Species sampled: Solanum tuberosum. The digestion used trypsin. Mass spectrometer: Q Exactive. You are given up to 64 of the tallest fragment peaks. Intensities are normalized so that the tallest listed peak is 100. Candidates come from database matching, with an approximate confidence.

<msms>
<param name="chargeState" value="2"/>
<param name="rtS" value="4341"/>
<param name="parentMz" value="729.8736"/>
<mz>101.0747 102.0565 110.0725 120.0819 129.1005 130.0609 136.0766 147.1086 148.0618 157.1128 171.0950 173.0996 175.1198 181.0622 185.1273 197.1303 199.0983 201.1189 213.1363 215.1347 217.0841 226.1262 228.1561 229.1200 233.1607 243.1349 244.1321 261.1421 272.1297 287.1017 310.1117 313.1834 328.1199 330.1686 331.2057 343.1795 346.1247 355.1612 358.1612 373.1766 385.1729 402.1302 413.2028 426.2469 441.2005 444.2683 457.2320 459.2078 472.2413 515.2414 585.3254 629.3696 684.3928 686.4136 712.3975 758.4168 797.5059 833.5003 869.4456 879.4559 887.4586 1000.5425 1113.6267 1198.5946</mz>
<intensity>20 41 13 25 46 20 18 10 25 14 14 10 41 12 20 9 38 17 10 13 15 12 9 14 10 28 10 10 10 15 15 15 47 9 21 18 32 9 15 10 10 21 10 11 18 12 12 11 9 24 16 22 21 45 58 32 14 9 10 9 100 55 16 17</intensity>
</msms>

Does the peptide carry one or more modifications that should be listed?
None.

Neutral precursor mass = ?
The value is 1457.733 Da, the product of (m/z − 1.00728) and 2.

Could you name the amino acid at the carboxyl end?
Arginine, written R.

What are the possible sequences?
ESELIEENALGVR 0.99

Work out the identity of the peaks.
a1 102.0565 | y1 175.1198 | b2 217.0841 | int(SEL) 330.1686 | y3 331.2057 | b3 346.1247 | b4-H2O 441.2005 | b4 459.2078 | y6 629.3696 | y7 758.4168 | y8-H2O 869.4456 | y8 887.4586 | y9 1000.5425 | y10 1113.6267

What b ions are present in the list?
b2, b3 and b4.